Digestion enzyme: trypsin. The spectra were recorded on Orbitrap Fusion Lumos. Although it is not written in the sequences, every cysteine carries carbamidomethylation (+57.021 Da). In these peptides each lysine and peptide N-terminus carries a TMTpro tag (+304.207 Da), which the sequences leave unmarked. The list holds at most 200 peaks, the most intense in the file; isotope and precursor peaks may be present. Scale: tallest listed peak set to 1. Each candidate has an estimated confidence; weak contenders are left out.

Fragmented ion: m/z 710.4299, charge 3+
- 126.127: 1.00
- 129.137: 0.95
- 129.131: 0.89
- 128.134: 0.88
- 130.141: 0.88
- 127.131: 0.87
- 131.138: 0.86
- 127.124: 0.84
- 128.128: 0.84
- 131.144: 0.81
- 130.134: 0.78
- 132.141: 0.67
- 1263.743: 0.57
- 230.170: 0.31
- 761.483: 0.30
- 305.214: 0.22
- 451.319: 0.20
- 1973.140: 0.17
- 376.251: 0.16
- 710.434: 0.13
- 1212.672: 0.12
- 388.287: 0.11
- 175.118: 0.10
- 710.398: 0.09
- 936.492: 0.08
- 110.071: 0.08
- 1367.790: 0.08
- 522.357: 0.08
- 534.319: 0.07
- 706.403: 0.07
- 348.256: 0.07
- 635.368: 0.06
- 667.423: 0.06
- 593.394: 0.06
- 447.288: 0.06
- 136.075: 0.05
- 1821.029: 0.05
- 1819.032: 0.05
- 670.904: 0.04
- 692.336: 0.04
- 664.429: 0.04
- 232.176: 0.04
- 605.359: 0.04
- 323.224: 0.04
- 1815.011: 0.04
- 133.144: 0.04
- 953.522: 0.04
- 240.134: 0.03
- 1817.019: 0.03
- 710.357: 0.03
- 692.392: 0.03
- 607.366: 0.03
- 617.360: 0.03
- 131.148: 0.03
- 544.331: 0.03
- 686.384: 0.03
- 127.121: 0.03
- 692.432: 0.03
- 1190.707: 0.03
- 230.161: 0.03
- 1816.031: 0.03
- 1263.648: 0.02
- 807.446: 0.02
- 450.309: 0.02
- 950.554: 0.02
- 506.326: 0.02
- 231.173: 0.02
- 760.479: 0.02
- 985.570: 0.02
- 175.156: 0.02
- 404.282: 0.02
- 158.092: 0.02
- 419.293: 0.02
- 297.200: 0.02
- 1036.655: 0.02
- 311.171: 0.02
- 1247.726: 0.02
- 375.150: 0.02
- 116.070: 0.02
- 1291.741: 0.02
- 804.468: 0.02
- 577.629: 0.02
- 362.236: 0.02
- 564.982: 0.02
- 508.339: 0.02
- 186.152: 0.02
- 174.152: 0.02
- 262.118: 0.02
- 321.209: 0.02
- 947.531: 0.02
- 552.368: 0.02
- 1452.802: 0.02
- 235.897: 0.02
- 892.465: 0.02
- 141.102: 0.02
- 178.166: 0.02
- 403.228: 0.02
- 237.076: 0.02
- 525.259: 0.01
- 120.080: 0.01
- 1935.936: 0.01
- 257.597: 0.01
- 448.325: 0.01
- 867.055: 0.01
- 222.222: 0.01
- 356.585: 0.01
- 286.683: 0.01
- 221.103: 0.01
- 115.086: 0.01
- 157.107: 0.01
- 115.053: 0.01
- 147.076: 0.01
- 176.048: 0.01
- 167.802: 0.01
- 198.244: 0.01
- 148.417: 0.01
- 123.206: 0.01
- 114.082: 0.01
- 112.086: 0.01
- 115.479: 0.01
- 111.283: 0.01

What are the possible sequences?
AASTATEKPAAAK (prob. 0.99)

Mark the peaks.
126.127 reporter ion | 127.121 reporter ion | 127.124 reporter ion | 127.131 reporter ion | 128.128 reporter ion | 128.134 reporter ion | 129.131 reporter ion | 129.137 reporter ion | 130.134 reporter ion | 130.141 reporter ion | 131.138 reporter ion | 131.144 reporter ion | 131.148 reporter ion | 132.141 reporter ion | 133.144 reporter ion | 240.134 int. PAA | 297.200 y3++ | 305.214 cleaved tag | 311.171 int. PAAA | 348.256 a1+ | 376.251 b1+ | 419.293 a2+ | 447.288 b2+ | 451.319 y1+ | 506.326 a3+ | 522.357 y2+ | 534.319 b3+ | 593.394 y3+ | 617.360 b4-H2O+ | 635.368 b4+ | 664.429 y4+ | 706.403 b5+ | 761.483 y5+ | 804.468 b11++ | 807.446 b6+ | 936.492 b7+

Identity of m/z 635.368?
m/z 635.368 is assigned as b4+, that is, the first 4 residues (AAST), charge 1+.

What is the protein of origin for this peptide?
Histone H1.1 (H1-1, P43275), residues 10 to 22.